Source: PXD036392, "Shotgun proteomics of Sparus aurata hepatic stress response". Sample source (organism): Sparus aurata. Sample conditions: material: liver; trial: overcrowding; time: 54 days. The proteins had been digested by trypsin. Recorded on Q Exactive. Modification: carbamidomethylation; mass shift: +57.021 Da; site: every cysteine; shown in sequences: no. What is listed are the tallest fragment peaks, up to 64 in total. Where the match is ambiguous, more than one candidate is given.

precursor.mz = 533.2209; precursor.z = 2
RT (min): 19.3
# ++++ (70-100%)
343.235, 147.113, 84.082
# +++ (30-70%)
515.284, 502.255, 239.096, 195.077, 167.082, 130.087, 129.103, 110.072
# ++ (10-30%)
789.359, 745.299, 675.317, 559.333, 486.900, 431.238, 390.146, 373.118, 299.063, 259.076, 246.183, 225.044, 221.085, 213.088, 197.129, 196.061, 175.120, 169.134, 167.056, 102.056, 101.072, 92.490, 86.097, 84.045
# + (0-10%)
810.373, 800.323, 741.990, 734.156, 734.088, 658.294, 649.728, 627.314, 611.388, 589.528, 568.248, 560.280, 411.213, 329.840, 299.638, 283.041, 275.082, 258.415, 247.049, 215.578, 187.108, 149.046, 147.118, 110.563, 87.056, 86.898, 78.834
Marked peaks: y1 +K (147.11) | y2 +V (246.18) | y3 +P (343.24) | y5 +GD (515.28) | y6 +C (675.32) | y7 +N (789.36) | y1-H2O (129.10) | y1-NH3 (130.09) | y6-NH3 (658.29) | b2-CH4SO (213.09) | b2-H2O (259.08) | b3-H2O (373.12) | a1 (102.06) | E-H2O immonium (84.05) | K-NH3 immonium (84.08) | N immonium (87.06)
Shortlist:
  EM[Oxidation]NCGDPVK | confident
Molecular formula: C41H68N12O17S2; Theoretical neutral mass: 1064.4267 Da; Mass error: +0.5 ppm; Explained intensity: 44%; Cleavages seen: 6 of 8; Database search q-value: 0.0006